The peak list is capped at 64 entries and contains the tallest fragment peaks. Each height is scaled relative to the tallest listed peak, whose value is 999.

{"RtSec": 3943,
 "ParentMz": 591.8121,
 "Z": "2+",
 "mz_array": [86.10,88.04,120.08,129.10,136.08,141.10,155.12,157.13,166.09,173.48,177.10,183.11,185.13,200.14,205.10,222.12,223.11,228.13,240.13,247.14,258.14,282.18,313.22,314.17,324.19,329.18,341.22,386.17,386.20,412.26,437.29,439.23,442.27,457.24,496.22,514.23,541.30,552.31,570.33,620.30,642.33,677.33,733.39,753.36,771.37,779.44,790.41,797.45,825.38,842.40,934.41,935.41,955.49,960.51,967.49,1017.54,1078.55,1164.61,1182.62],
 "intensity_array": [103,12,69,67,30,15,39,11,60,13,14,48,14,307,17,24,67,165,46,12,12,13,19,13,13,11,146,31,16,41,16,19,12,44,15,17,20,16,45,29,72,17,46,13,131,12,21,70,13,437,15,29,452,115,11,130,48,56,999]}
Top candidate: NLLAEKQYGF
Confidence in the match: very high
Modifications: none; Elemental formula: C55H83N13O16; Error: +1.3 ppm; Share of listed intensity explained: 86%; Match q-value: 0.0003
Peak annotations: y_1 166.09; y_2 223.11; y_3 386.17; y_4 514.23; y_5 642.33; y_6 771.37; y_7 842.40; y_8 955.49; b_2 228.13; b_3 341.22; b_4 412.26; b_5 541.30; b_7 797.45; b_8 960.51; b_9 1017.54; y_2-H2O 205.10; y_4-H2O 496.22; y_6-H2O 753.36; y_7-NH3 825.38; b_3-NH3 324.19; b_7-H2O 779.44; a_2 200.14; a_3 313.22; precursor 1182.62; int LA-CO 157.13; int LA 185.13; int EK-H2O 240.13; int EK 258.14; int LAE 314.17; int AEK 329.18; int EKQ 386.20; int LAEK 442.27; int AEKQ 457.24; imm(L/I) 86.10; imm(F) 120.08; imm(Y) 136.08

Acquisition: Sample: Homo sapiens. Sample conditions: run type: fraction series; strain: SK-N-MC expressing HLA-A*02:01; material: cells; health: Ewing sarcoma; treatment: untreated; extract: HLA class I peptides (bb7.2 immunoprecipitation); fraction: 3. The peptides under study were measured in the absence of a protease digestion step. Instrument used: Orbitrap Fusion.